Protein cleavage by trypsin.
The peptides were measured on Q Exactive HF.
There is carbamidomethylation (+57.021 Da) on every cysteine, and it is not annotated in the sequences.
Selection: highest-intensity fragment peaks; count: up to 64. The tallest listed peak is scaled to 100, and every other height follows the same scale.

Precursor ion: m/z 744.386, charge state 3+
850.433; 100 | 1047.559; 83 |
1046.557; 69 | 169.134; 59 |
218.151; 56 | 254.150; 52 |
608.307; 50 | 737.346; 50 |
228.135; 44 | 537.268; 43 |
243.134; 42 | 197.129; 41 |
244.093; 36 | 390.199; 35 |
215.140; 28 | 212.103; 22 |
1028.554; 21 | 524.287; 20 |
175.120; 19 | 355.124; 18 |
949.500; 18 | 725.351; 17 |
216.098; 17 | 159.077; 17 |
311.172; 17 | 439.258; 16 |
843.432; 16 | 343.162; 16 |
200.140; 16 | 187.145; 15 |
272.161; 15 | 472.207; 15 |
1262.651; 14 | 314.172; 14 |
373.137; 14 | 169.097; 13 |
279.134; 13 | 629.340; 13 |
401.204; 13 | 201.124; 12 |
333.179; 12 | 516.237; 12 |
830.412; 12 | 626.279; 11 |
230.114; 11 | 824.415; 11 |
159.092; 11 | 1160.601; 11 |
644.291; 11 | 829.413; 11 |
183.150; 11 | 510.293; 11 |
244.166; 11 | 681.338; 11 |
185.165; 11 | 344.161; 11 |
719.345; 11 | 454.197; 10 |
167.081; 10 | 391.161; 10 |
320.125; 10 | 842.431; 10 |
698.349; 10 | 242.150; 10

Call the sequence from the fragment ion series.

Charge 3+ and m/z 744.386 put the neutral mass of the precursor at 2230.136 Da.

y ladder (C-terminus first), start = water + proton (19.018):
y2 218.151: +199.133 = perhaps A + K (order unknown)
y3 333.179: +115.028 = perhaps D
y4 390.199: +57.020 = G
y5 537.268: +147.069 = F
y6 608.307: +71.039 = A
y7 737.346: +129.039 = E
y8 850.433: +113.087 = L/I
y9 949.500: +99.067 = V
y10 1046.557: +97.057 = P
y11 1160.601: +114.044 = N
Delta (MH+ - last y): 1070.54 = an unread stretch

Take a proton (1.007) as the start and read the b series from the N-terminus:
b2 159.077: +158.070 = perhaps A + S, or G + T (order unknown)
b3 272.161: +113.084 = L/I
b4 401.204: +129.043 = E
b5 516.237: +115.033 = D
b6 644.291: +128.054 = Q
b8 842.431: +198.140 = perhaps V + V

Joining the ladders at b 842.431 and y 1160.601: 229.12 = perhaps Q + T (order unknown)

Putting the steps together: <158.070>LEDQ<198.140><229.12>NPVLEAFG<115.028><199.133>. This is not a full sequence. L stands for leucine or isoleucine, which have the same mass.

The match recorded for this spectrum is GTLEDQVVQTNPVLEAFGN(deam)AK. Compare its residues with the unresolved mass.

158.070 = GT (calculated 158.069)
198.140 = VV (calculated 198.137)
229.12 = QT (calculated 229.106)
115.028 = N(deam) (calculated 115.027)
199.133 = AK (calculated 199.132)
The peptide's calculated mass is 2230.112 Da.

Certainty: firm
Peak annotations: 218.151 y2; 333.179 y3; 390.199 y4; 537.268 y5; 608.307 y6; 737.346 y7; 850.433 y8; 949.500 y9; 1046.557 y10; 1160.601 y11; 159.077 b2; 272.161 b3; 401.204 b4; 516.237 b5; 644.291 b6; 842.431 b8; 200.140 y2-H2O; 201.124 y2-NH3; 719.345 y7-H2O; 1028.554 y10-H2O; 254.150 b3-H2O; 626.279 b6-H2O; 725.351 b7-H2O; 824.415 b8-H2O; 244.166 a3; 169.134 int(PV-CO); 187.145 int(TL-CO); 197.129 int(PV); 212.103 int(NP); 215.140 int(TL); 216.098 int(TN); 228.135 int(QV); 230.114 int(QT); 243.134 int(LE); 244.093 int(DQ); 311.172 int(NPV); 314.172 int(LEA); 320.125 int(FGN(deam)); 343.162 int(DQV); 344.161 int(QTN); 355.124 int(EDQ-H2O); 373.137 int(EDQ); 391.161 int(AFGN(deam)); 439.258 int(PVLE); 472.207 int(EDQV); 510.293 int(PVLEA); 1047.559 y10 13C